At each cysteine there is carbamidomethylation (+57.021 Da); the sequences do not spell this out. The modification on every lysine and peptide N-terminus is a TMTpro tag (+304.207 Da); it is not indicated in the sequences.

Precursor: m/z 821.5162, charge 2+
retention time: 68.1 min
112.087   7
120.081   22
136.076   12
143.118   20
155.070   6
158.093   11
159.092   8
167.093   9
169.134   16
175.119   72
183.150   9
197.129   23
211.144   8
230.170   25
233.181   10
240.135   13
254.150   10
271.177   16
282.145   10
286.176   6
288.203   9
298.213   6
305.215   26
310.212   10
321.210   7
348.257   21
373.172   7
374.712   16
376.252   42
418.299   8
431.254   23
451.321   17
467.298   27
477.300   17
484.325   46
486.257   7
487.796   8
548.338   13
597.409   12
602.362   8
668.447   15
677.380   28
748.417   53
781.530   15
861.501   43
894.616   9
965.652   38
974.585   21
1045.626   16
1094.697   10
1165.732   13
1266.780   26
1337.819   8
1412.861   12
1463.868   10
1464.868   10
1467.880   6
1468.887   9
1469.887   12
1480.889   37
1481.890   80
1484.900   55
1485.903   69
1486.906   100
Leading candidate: ATAEALLALPVLR
Confidence in the match: 0.99
Modified residues: only the fixed ones
Mass error: +1.7 ppm
Source protein: Membrane-associated tyrosine- and threonine-specific cdc2-inhibitory kinase (PKMYT1, Q99640)
Neutral mass: 1641.018 Da
Assigned peaks: Imm-R-NH3 112.087; y1-NH3 158.093; int PV-CO 169.134; y1 175.119; int LP-CO 183.150; int PV 197.129; int LP 211.144; y2-NH3 271.177; y2 288.203; int ALL 298.213; cleaved tag 305.215; int LPV 310.212; a1 348.257; int TAEA 373.172; b1 376.252; y4-NH3 467.298; b2 477.300; y4 484.325; b3 548.338; y5 597.409; y6 668.447; b4 677.380; b5 748.417; y7 781.530; b6 861.501; y8 894.616; y9 965.652; b7 974.585; b8 1045.626; y10 1094.697; y11 1165.732; y12 1266.780

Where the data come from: The sample was taken from Homo sapiens. Sample conditions: strain: HEK293; material: cells; fraction: 18. The sample was digested using trypsin. Data were collected with HCD fragmentation on Q Exactive.